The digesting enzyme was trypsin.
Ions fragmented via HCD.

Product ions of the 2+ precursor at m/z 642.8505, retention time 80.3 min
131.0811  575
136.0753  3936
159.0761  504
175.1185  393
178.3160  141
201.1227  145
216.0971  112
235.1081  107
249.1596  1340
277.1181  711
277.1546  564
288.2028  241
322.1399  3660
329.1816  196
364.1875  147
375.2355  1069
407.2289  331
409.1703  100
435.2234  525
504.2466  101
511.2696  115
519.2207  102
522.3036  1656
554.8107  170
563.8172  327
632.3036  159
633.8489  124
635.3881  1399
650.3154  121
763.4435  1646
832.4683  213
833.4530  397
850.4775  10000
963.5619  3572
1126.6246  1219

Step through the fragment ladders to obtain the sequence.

Precursor at m/z 642.8505 and 2+, hence neutral mass 1283.686 Da.

Starting from water plus a proton (19.018), the y series reads from the C-terminus:
y1 175.1185: +156.1007 = R
y2 288.2028: +113.0843 = L/I
y3 375.2355: +87.0327 = S
y4 522.3036: +147.0681 = F
y5 635.3881: +113.0845 = L/I
y6 763.4435: +128.0554 = Q
y7 850.4775: +87.0340 = S
y8 963.5619: +113.0844 = L/I
y9 1126.6246: +163.0627 = Y
Step from the final y ion to the whole peptide (MH+): 158.07 = possibly A + S, or G + T

With a proton (1.007) as the starting point, the b ladder from the N-terminus reads:
b2 159.0761: +158.0688 = possibly A + S, or G + T
b3 322.1399: +163.0638 = Y
b4 435.2234: +113.0835 = L/I
b6 650.3154: +215.0920 = possibly N + T, or Q + S

These singly charged ions give only part of the sequence: <gap 158.0688>YLSQLFSLR. Any L could be I.

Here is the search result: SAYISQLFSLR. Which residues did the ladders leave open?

158.0688: SA, 158.069 by calculation
Peptide mass: 1283.687 Da (calculated).

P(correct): 99%
Labelled peaks: a2+ 131.0811; imm. Y 136.0753; b2+ 159.0761; y1+ 175.1185; internal-IS 201.1227; internal-SQ 216.0971; internal-AY 235.1081; internal-YI-CO 249.1596; internal-YI 277.1546; y2+ 288.2028; b3+ 322.1399; internal-ISQ 329.1816; internal-YIS 364.1875; y3+ 375.2355; a4+ 407.2289; b4+ 435.2234; b5-H2O+ 504.2466; y4+ 522.3036; y9-H2O++ 554.8107; y9++ 563.8172; b6-H2O+ 632.3036; prec-H2O++ 633.8489; y5+ 635.3881; b6+ 650.3154; y6+ 763.4435; y7-H2O+ 832.4683; y7-NH3+ 833.4530; y7+ 850.4775; y8+ 963.5619; y9+ 1126.6246